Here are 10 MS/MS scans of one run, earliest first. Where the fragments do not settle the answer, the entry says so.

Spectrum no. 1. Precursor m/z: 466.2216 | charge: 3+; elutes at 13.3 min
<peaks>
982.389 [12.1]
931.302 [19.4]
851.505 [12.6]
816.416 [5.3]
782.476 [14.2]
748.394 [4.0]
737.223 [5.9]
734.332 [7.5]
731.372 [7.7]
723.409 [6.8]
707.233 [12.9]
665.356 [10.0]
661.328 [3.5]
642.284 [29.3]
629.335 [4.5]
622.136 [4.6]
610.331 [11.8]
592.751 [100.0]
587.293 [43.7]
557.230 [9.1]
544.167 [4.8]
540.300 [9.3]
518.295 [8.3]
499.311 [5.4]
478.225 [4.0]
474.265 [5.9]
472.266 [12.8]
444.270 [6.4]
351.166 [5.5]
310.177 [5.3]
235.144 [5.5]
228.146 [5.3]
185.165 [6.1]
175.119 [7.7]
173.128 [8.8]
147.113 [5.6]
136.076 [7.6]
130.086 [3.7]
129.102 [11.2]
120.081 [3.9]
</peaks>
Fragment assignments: 175.119 is y1 | 474.265 is y4 | 731.372 is y7 | 557.230 is y10++ | 592.751 is y11++ | 642.284 is y12++ | 185.165 is a2
Top candidate: LVAAC[+57.0215]EGAEVAER plus a sodium ion in place of a proton (+21.982 Da), site not determined
Estimated confidence: fairly confident
Observed mass: 1395.643 Da

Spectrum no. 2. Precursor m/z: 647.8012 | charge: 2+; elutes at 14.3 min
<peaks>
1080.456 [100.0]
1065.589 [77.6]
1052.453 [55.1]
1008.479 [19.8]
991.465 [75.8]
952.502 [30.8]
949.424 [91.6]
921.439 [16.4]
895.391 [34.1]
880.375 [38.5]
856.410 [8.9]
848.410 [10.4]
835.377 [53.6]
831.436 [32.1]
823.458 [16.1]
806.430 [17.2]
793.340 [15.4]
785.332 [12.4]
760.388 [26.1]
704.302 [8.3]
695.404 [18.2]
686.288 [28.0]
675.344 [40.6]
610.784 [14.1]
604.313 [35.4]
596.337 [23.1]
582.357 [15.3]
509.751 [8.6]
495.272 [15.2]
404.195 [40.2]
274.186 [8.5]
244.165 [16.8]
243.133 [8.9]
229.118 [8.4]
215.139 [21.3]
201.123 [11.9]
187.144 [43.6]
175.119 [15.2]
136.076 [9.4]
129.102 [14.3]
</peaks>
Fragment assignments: 175.119 is y1 | 760.388 is y6 | 831.436 is y7 | 991.465 is y8
Top candidate: MAVC[+57.0215]ATINEQR picked at isotope +2
Estimated confidence: leaning
Observed mass: 1293.588 Da (M+2 peak)

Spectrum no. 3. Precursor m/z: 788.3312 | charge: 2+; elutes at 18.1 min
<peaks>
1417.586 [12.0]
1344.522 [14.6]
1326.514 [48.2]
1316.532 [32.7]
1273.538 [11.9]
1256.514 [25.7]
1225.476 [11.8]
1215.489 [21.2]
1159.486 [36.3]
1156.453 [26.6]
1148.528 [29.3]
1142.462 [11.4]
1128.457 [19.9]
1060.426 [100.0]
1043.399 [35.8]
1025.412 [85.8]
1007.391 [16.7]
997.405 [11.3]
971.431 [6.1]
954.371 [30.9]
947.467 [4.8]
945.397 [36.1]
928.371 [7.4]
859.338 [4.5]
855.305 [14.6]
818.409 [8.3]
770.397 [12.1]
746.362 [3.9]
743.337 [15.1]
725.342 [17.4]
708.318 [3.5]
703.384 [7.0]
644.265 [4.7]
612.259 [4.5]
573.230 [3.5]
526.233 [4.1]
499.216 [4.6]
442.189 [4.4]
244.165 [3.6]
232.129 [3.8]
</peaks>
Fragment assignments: 232.129 is y2 | 1060.426 is y10 | 1159.486 is y11 | 1273.538 is y12 | 1417.586 is y14 | 855.305 is b9 | 954.371 is b10 | 1025.412 is b11 | 1156.453 is b12 | 1344.522 is b14 | 1043.399 is y10-NH3 | 1142.462 is y11-NH3 | 1256.514 is y12-NH3 | 499.216 is b6-NH3 | 1007.391 is b11-H2O | 1225.476 is b13-H2O | 1326.514 is b14-H2O | 1128.457 is a12 | 1316.532 is a14
Top candidate: GTGSNVDSDVAMSTVN, carrying a sodium ion in place of a proton (+21.982 Da) at an undetermined site
Estimated confidence: fairly confident
Observed mass: 1574.648 Da

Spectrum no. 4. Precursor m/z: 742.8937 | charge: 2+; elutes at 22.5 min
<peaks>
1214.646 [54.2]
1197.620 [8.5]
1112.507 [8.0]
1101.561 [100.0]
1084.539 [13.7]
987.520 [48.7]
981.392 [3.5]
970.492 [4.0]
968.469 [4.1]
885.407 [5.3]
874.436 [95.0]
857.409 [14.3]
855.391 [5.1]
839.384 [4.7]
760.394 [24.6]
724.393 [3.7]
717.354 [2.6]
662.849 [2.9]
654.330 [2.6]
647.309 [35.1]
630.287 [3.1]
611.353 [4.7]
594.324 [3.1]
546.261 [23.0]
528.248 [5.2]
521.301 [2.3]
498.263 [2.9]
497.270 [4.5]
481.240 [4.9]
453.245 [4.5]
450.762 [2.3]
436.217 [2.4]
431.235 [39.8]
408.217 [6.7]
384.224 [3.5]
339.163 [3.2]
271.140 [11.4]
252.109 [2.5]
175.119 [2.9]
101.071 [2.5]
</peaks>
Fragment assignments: 175.119 is y1 | 431.235 is y4 | 546.261 is y5 | 647.309 is y6 | 760.394 is y7 | 874.436 is y8 | 987.520 is y9 | 1101.561 is y10 | 1214.646 is y11 | 271.140 is b3 | 384.224 is b4 | 498.263 is b5 | 611.353 is b6 | 630.287 is y6-NH3 | 857.409 is y8-NH3 | 970.492 is y9-NH3 | 1084.539 is y10-NH3 | 1197.620 is y11-NH3 | 662.849 is y12-H2O++ | 481.240 is b5-NH3 | 594.324 is b6-NH3 | 101.071 is immonium Q
Top candidate: AAQLNINLTN[+0.9840]GQAR
Estimated confidence: confident
Monoisotopic mass: 1483.7743 Da
Observed mass: 1483.773 Da
Order not shown by the fragments: A1-Q3, G11-A13

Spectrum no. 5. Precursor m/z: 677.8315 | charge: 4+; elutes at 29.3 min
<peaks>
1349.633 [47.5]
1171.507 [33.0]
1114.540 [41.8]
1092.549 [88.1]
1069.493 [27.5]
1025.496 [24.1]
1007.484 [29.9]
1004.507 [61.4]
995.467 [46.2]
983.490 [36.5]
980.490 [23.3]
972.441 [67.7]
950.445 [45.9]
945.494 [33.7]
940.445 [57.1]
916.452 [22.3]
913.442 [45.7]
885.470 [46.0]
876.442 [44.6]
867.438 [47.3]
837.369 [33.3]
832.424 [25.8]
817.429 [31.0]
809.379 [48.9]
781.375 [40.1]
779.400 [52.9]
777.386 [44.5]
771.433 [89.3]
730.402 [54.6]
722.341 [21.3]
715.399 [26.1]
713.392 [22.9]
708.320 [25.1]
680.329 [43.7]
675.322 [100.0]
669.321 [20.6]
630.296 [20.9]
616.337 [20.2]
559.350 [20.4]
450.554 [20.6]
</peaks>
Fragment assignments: 730.402 is y6 | 817.429 is y7 | 945.494 is y8 | 1092.549 is y9 | 1349.633 is y11 | 675.322 is y11++ | 450.554 is y11+++ | 1025.496 is b9 | 616.337 is y5-NH3 | 713.392 is y6-NH3 | 1007.484 is b9-H2O
Top candidate: EQLGHM[+15.9949]LVTYVAPC[+57.0215]FQSPHAHLR picked at isotope +1
Estimated confidence: leaning
Observed mass: 2707.297 Da (M+1 peak)

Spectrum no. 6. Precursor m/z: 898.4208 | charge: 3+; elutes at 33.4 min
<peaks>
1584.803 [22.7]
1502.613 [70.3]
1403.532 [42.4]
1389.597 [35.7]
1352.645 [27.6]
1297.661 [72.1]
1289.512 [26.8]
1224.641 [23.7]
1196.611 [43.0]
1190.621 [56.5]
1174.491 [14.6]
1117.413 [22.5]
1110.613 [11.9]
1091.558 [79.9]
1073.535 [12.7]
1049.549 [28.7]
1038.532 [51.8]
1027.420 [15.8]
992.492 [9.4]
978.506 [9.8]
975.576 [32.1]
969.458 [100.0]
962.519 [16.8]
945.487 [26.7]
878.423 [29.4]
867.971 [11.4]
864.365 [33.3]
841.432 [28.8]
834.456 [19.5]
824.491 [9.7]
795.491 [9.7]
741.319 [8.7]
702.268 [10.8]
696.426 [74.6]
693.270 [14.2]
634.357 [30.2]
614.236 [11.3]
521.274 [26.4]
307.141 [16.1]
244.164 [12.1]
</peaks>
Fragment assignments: 307.141 is y2 | 521.274 is y4 | 634.357 is y5 | 834.456 is y7 | 962.519 is y8 | 1091.558 is y9 | 1190.621 is y10 | 1289.512 is b13 | 1403.532 is b14 | 702.268 is b14++ | 1502.613 is b15 | 945.487 is y8-NH3 | 693.270 is b14-H2O++
Top candidate: SAQTSASMHGDSENVVEQSIITIC[+57.0215]K picked at isotope +1
Estimated confidence: fairly confident
Monoisotopic mass: 2691.2480 Da
Observed mass: 2692.241 Da (M+1 peak)
Order not shown by the fragments: S1-E13, S19-I20, T22-I23, C24-K25

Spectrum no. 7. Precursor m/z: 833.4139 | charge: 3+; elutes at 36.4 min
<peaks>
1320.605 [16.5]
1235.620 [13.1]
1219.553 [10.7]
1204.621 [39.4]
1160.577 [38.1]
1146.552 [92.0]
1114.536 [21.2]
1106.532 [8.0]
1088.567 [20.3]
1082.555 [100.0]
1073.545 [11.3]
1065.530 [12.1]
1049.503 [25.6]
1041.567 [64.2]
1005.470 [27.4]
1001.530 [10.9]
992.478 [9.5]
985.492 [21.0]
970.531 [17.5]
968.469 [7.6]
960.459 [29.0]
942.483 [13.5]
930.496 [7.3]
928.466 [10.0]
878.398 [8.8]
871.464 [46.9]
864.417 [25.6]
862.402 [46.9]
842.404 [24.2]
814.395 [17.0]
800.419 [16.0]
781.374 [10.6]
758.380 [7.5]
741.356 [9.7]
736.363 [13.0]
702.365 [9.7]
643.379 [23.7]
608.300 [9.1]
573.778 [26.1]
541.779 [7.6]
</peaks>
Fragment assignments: 608.300 is y6 | 736.363 is y7 | 864.417 is y9 | 992.478 is y10 | 1049.503 is y11 | 1146.552 is y12 | 573.778 is y12++ | 758.380 is b7 | 871.464 is b8 | 970.531 is b9 | 1041.567 is b10 | 1204.621 is b11 | 800.419 is y9-CH4SO | 1082.555 is y12-CH4SO | 541.779 is y12-CH4SO++ | 741.356 is b7-NH3
Top candidate: FDGVKPNIVAYFPGQGAQSVGM[+15.9949]AK picked at isotope +1
Estimated confidence: fairly confident
Monoisotopic mass: 2496.2471 Da
Observed mass: 2497.220 Da (M+1 peak)
Order not shown by the fragments: F1-N7, G16-A17, S19-K24

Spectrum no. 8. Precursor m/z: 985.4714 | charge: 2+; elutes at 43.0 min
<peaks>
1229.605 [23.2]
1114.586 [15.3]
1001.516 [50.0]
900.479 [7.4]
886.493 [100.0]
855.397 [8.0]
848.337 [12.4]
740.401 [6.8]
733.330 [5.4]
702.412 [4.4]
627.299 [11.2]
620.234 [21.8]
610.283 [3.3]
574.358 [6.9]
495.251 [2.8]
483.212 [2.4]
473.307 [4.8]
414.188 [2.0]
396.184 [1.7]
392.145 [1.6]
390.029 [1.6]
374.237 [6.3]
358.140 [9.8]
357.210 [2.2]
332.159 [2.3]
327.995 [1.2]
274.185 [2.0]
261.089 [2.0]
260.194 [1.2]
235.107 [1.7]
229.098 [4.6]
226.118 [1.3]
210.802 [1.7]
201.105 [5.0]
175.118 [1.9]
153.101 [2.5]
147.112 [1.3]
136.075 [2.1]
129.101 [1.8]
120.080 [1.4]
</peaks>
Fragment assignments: 147.112 is y1 | 260.194 is y2 | 374.237 is y3 | 473.307 is y4 | 574.358 is y5 | 702.412 is y6 | 886.493 is y8 | 1001.516 is y9 | 1114.586 is y10 | 235.107 is b2 | 332.159 is b3 | 129.101 is y1-H2O | 357.210 is y3-NH3 | 201.105 is int PM-CO | 229.098 is int PM | 261.089 is int ME | 358.140 is int PME | 392.145 is int EFD | 620.234 is int PMEFD | 120.080 is immonium F | 136.075 is immonium Y
Top candidate: YAPMEFDIDPSQTVNIK picked at isotope +2
Estimated confidence: confident
Monoisotopic mass: 1966.9346 Da
Observed mass: 1968.928 Da (M+2 peak)
Order not shown by the fragments: Y1-A2, M4-D7, P10-S11

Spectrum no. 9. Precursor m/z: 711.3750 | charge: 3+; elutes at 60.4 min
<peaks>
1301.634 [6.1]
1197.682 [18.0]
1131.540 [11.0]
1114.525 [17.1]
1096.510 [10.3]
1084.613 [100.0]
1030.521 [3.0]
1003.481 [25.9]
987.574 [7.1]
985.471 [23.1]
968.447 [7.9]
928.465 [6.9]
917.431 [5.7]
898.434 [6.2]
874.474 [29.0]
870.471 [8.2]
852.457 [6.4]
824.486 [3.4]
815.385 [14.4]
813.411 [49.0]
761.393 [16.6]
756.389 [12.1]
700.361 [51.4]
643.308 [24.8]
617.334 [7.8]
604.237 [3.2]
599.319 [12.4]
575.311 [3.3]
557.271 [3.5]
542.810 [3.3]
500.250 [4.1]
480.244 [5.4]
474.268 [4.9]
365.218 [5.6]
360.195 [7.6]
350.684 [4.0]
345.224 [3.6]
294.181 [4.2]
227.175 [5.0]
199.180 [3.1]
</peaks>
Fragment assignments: 294.181 is y2 | 365.218 is y3 | 480.244 is y4 | 643.308 is y5 | 756.389 is y6 | 813.411 is y7 | 1003.481 is y8 | 1131.540 is y9 | 1301.634 is y11 | 360.195 is b3 | 617.334 is b6 | 985.471 is y8-H2O | 1114.525 is y9-NH3 | 557.271 is y9-H2O++ | 599.319 is b6-H2O | 824.486 is b9-CH4SO | 870.471 is b9-H2O
Top candidate: IVM[+15.9949]VGTLTGLQW[+3.9949]GIYDAFK
Estimated confidence: fairly confident
Monoisotopic mass: 2131.1024 Da
Observed mass: 2131.103 Da
Order not shown by the fragments: I1-M3, V4-T6, L7-T8, G9-L10, F18-K19

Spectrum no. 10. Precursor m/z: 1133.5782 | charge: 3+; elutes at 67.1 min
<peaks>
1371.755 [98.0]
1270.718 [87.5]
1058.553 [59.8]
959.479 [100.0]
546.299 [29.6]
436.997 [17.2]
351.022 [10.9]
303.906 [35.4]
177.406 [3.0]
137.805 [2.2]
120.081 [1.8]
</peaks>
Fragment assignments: 546.299 is y5 | 959.479 is y9 | 1058.553 is y10 | 1270.718 is y12 | 1371.755 is y13 | 120.081 is immonium F
Top candidate: VGLETENLFNHPFWDNLTIVVNALDNVSAR picked at isotope +1
Estimated confidence: tentative
Observed mass: 3397.713 Da (M+1 peak)

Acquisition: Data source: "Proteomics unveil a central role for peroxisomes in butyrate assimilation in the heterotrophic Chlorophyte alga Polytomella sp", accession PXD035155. Sample origin: Polytomella sp. SAG 198.80. The peptides come from proteins digested with trypsin. Run on Q Exactive HF.